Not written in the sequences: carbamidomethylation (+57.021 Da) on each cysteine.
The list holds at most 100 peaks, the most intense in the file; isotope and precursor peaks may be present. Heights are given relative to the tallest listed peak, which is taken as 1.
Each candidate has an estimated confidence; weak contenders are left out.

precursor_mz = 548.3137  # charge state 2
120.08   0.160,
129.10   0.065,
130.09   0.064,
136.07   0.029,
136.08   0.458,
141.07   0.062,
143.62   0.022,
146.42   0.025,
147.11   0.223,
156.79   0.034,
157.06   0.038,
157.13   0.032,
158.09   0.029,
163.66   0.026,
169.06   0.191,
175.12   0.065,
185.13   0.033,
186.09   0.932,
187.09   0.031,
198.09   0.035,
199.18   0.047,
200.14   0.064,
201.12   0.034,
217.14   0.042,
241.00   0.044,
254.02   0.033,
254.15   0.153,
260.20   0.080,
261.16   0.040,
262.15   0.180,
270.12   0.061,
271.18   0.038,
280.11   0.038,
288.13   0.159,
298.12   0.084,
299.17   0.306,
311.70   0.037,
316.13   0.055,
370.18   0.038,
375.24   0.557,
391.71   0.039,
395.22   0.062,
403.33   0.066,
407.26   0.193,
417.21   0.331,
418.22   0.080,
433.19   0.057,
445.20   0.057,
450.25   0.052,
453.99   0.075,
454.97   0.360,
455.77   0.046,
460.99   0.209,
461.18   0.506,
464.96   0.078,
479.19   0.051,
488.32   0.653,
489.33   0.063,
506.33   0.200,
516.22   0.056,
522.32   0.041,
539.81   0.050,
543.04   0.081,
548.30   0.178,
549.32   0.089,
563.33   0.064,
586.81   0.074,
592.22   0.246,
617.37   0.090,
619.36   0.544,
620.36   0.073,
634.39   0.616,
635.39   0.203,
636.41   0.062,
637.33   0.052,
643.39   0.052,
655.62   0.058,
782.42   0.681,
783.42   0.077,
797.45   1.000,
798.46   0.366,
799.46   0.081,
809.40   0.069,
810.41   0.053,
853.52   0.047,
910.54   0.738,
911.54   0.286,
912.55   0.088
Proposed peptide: ANLYQVFIK
ID confidence: 99%
Calculated mass: 1094.6124 Da
Error: +0.4 ppm
Bonds covered: 7 of 8
Observed mass: 1094.613 Da
Residues the ladder does not order: A1-N2
Peak annotations: 120.08 -> imm(F) | 129.10 -> y1-H2O | 130.09 -> y1-NH3 | 136.08 -> imm(Y) | 147.11 -> y1 | 158.09 -> a2 | 169.06 -> b2-NH3 | 186.09 -> b2 | 187.09 -> b2+i | 260.20 -> y2 | 271.18 -> a3 | 299.17 -> b3 | 407.26 -> y3 | 445.20 -> b4-NH3 | 455.77 -> y7^2 | 488.32 -> y4-H2O | 489.33 -> y4-H2O+i | 506.33 -> y4 | 617.37 -> y5-NH3 | 634.39 -> y5 | 635.39 -> y5+i | 797.45 -> y6 | 798.46 -> y6+i | 799.46 -> y6+2i | 910.54 -> y7 | 911.54 -> y7+i | 912.55 -> y7+2i

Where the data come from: Sample source (organism): Homo sapiens. These are HCD spectra.